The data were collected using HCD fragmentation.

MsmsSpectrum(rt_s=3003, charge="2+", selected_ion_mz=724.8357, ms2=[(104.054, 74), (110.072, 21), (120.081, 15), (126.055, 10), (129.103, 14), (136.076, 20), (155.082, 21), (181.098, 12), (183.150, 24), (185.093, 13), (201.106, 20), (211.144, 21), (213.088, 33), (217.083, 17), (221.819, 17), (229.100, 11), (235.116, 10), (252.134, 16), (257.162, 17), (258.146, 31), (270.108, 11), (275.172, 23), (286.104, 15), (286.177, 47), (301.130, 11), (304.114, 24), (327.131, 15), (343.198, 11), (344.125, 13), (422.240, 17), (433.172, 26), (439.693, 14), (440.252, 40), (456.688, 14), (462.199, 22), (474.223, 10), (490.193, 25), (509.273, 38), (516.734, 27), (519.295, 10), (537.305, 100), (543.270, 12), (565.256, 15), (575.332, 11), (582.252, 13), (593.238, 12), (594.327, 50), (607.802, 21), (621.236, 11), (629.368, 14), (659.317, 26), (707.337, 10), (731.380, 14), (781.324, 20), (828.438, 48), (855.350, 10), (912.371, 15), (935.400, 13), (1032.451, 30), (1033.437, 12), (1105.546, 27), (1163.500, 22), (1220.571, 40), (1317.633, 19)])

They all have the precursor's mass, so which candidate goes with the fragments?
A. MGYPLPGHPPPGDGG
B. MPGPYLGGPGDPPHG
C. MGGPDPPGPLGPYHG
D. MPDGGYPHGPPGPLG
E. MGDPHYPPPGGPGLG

Chosen: D (MPDGGYPHGPPGPLG). b and y ion matches: 2 for A, 4 for B, 2 for C, 19 for D and 3 for E.

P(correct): 99%
What each peak is: 104.054 M immonium; 110.072 H immonium; 136.076 Y immonium; 155.082 int(GP); 183.150 int(PL-CO); 185.093 int(PD-CO); 201.106 a2; 211.144 int(PL); 213.088 int(PD); 229.100 b2; 252.134 int(GPP); 270.108 int(PDG); 286.177 y3; 327.131 int(PDGG); 343.198 y4; 344.125 b3; 440.252 y5; 456.688 b9++; 490.193 int(PDGGY); 537.305 y6; 543.270 int(PHGPPG); 582.252 b12++; 593.238 a6; 594.327 y7; 621.236 b6; 659.317 y14++; 731.380 y8; 828.438 y9; 855.350 b8; 912.371 b9; 1105.546 y12; 1163.500 b12; 1220.571 y13; 1317.633 y14